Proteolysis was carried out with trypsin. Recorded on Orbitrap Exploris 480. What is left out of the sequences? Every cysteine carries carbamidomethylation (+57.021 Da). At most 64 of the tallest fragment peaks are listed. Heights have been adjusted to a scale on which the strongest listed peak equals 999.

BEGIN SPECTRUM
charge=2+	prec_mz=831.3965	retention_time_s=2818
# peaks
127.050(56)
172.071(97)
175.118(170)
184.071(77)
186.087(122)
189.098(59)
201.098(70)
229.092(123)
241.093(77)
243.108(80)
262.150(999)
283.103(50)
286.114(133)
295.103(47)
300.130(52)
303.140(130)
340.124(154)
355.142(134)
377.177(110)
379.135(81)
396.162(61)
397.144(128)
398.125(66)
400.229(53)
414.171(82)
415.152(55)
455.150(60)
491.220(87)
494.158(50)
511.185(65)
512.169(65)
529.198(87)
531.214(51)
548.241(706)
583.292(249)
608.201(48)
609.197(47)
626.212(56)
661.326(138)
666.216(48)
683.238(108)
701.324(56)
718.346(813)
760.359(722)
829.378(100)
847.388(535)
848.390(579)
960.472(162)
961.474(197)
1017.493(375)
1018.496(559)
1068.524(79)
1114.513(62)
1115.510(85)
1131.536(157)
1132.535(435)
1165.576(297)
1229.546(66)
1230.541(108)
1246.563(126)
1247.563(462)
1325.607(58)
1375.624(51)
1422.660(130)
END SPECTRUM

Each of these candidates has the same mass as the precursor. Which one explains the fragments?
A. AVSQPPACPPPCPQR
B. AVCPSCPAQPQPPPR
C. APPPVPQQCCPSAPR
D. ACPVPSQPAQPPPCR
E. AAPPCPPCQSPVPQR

Choice E, AAPPCPPCQSPVPQR. A count of matched b and y ions gives 2 for A, 1 for B, 1 for C, 1 for D and 8 for E.

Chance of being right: 0.99
Ions assigned: 175.118 is y1, 400.229 is y3, 583.292 is y10++, 760.359 is y13++, 1068.524 is y9, 1165.576 is y10, 1325.607 is y11, 1422.660 is y12
Another precursor seems to contribute: GGGGGQDNGLEGLGNDSR (2+, m/z 830.37): 172.071 is b3, 229.092 is b4, 262.150 is y2, 286.114 is b5, 377.177 is y3, 414.171 is b6, 491.220 is y4, 529.198 is b7, 548.241 is y5, 661.326 is y6, 718.346 is y7, 847.388 is y8, 960.472 is y9, 1017.493 is y10, 1131.536 is y11, 1246.563 is y12